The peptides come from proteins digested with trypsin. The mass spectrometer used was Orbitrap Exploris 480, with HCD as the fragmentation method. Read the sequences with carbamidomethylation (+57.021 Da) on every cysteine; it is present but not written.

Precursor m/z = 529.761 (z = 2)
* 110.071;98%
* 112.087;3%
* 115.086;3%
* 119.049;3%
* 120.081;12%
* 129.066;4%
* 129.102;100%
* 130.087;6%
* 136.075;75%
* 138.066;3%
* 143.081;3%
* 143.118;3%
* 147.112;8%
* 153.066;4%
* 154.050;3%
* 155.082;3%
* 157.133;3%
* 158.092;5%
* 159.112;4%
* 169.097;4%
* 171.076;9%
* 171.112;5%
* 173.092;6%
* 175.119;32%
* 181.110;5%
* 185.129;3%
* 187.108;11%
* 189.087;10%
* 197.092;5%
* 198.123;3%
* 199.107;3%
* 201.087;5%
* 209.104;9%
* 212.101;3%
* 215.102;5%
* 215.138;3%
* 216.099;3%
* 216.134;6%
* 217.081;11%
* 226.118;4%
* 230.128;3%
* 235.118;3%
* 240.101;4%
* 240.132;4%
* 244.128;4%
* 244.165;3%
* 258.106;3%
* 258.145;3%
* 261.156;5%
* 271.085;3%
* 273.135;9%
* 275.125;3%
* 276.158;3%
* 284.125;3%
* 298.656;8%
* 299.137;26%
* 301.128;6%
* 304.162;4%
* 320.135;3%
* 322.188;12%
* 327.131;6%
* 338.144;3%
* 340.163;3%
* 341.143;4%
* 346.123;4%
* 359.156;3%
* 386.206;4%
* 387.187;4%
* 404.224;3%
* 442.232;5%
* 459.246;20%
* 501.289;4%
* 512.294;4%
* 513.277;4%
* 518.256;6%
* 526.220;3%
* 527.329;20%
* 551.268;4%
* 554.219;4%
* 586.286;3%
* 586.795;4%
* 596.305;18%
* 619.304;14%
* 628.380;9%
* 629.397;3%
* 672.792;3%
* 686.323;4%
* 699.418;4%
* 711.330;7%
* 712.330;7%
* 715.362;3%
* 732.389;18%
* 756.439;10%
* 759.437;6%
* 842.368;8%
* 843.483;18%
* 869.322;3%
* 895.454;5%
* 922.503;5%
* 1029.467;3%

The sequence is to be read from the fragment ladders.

Precursor neutral mass is 1057.507 Da (m/z 529.761, charge state 2+).

The y ladder begins at 19.018 (water plus a proton) and is read from the C-terminus:
y1 147.112: +128.094 = K
y2 276.158: +129.046 = E
y4 518.256: +242.098 = a gap, perhaps N + Q
y5 619.304: +101.048 = T
y6 732.389: +113.085 = L/I
y7 895.454: +163.065 = Y
How far from the last y ion to MH+? 163.06 = Y

From these steps alone: YYLT[gap 242.098]EK. Any L could be I.

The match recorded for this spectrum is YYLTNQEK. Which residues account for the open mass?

The gap of 242.098 is NQ, calculated 242.102.
Its calculated mass is 1057.508 Da, and the precursor gives 1057.507.

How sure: firm, 99%
Peak assignments: y1-H2O+ = 129.102, y1-NH3+ = 130.087, Y immonium = 136.075, y1+ = 147.112, y2-H2O+ = 258.145, y2+ = 276.158, a2+ = 299.137, b2+ = 327.131, y3-H2O+ = 386.206, y3-NH3+ = 387.187, y4+ = 518.256, y5+ = 619.304, y6-NH3+ = 715.362, y6+ = 732.389, y7+ = 895.454